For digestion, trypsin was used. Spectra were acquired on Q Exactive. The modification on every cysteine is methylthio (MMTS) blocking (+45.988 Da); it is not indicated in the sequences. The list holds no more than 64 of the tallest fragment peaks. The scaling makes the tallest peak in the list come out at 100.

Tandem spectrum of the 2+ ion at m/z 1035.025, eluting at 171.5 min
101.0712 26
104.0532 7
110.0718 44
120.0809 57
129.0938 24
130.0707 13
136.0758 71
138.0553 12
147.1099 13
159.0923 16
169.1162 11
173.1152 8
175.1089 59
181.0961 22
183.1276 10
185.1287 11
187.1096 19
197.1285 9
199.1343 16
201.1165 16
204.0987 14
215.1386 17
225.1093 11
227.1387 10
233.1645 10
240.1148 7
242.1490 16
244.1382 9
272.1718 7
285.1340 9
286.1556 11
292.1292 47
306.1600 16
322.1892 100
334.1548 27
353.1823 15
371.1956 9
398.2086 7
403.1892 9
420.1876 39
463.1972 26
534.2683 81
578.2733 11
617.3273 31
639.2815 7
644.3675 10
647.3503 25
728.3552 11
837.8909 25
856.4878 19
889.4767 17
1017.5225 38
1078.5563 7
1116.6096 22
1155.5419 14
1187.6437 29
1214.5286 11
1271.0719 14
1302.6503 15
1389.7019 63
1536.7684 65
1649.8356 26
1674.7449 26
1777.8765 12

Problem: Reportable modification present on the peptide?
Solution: Modifications to report: none.

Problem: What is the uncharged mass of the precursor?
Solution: It is 2068.035 Da, since (m/z − 1.00728) × 2 gives that value.

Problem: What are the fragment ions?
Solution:
322.1892: y2
534.2683: y4
647.3503: y5
889.4767: y7
1017.5225: y8
1116.6096: y9
1187.6437: y10
1302.6503: y11
1389.7019: y12
1536.7684: y13
1649.8356: y14
292.1292: b2
420.1876: b3
242.1490: internal-QL
101.0712: Imm-Q
120.0809: Imm-F
136.0758: Imm-Y

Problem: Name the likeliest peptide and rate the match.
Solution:
1. YQQLFSDAVQELLPDFR (prob. 99%)

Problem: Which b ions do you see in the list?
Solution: b2 and b3.

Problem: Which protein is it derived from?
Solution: MCM N-terminal domain-containing protein (A0A8V0X5A6), residues 72 to 88.

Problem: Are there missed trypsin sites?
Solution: Zero missed sites.

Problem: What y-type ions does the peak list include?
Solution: y2, y4, y5, y7, y8, y9, y10, y11, y12, y13 and y14.